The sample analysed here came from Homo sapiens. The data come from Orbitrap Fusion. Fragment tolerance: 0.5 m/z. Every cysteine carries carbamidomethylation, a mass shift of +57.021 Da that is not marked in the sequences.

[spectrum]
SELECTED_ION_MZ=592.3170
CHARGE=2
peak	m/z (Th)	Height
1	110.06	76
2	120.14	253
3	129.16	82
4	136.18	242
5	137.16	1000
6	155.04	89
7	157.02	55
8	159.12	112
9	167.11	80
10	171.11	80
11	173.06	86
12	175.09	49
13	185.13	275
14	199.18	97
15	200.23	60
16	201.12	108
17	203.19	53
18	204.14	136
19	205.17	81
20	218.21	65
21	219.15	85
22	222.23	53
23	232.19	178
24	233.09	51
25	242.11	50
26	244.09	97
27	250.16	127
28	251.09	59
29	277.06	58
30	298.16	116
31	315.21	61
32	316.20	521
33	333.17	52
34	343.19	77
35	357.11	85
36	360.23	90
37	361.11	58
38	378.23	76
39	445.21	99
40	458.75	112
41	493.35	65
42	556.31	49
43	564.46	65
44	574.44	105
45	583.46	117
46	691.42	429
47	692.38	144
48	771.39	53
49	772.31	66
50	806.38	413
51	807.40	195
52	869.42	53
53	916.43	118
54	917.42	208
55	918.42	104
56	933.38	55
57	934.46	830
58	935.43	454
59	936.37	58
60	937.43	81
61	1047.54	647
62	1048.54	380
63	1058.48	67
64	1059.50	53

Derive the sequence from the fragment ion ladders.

The precursor sits at m/z 592.3170 with charge 2+, so the neutral mass is 1182.619 Da.

From the C-terminus, the y series, with water plus one proton (19.018) as its origin:
y? 185.13: +166.11 = a stretch of undetermined residues
y? 316.20: +131.07 = M
y? 445.21: +129.01 = E
y? 691.42: +246.21 = a gap consistent with D + M, or F + V, or M(+15.99) + V
y? 806.38: +114.96 = D
y? 934.46: +128.08 = K/Q
y? 1047.54: +113.08 = L/I
From the end of the y ladder to the whole peptide (MH+): 136.09 = a stretch of undetermined residues

The b-ion series, read from the N-terminus, with a start of 1.007 (one proton):
b? 250.16: +249.15 = a stretch of undetermined residues
b? 378.23: +128.07 = K/Q
b? 493.35: +115.12 = D

Putting the steps together: [136.09 Da]L(K/Q)D[246.21 Da]EM[166.11 Da]. This is not a full sequence. Any L could be I.

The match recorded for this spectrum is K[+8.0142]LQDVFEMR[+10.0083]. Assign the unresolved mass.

The gap of 136.09 is K[+8.0142], calculated 136.109.
The gap of 246.21 is VF, calculated 246.137.
The gap of 166.11 is R[+10.0083], calculated 166.109.
The whole peptide comes to 1182.619 Da, against 1182.619 measured.

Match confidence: near certain, 99%
Ions assigned: y1 (185.13), y2 (316.20), y3 (445.21), y5 (691.42), y6 (806.38), y7 (934.46), y8 (1047.54), b2 (250.16), b3 (378.23), b4 (493.35), y1-H2O (167.11), y2-H2O (298.16), y7-H2O (916.43), y7-NH3 (917.42), y7-H2O++ (458.75), b2-H2O (232.19), b3-H2O (360.23), b5-H2O (574.44), a2 (222.23), a5 (564.46), p-H2O++ (583.46), imm F (120.14), y5 13C (692.38), y6 13C (807.40), y7-NH3 13C (918.42), y7 13C (935.43), y8 13C (1048.54)